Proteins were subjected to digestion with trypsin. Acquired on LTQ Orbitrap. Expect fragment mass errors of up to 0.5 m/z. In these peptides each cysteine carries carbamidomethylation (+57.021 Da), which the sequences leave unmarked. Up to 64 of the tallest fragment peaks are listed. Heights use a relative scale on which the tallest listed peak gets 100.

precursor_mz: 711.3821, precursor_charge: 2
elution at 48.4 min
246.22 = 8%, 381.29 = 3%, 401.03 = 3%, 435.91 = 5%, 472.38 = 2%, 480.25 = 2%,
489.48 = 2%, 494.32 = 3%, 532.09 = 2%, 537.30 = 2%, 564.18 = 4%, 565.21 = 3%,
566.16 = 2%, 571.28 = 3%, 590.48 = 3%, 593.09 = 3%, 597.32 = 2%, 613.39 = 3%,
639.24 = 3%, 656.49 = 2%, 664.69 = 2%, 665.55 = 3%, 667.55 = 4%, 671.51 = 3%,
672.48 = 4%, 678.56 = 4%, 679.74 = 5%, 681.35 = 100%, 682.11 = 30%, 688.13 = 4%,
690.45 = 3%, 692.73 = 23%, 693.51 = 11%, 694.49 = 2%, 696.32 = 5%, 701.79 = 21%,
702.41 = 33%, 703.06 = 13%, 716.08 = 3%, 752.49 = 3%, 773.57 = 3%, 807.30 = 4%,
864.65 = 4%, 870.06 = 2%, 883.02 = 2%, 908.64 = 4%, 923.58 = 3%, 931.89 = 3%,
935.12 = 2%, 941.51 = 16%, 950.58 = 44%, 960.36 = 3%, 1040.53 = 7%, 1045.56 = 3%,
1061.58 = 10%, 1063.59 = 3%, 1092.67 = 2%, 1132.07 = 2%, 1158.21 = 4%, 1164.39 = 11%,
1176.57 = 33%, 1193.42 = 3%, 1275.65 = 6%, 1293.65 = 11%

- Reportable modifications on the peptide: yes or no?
  No.

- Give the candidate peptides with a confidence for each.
  KETLPLTYDDVK
Confidence: confident

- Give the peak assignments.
  950.58  y8
1176.57  b10
702.41  precursor-H2O(2+)
1293.65  y11
1061.58  b9
246.22  y2
1063.59  y9
639.24  y5
1045.56  y9-H2O
472.38  b4

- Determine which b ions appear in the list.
  b4, b9 and b10.

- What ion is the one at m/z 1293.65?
  It is y11 at m/z 1293.65: the last 11 residues (ETLPLTYDDVK), charge 1+.

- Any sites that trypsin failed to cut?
  Cleavage was missed after K1, for a total of 1.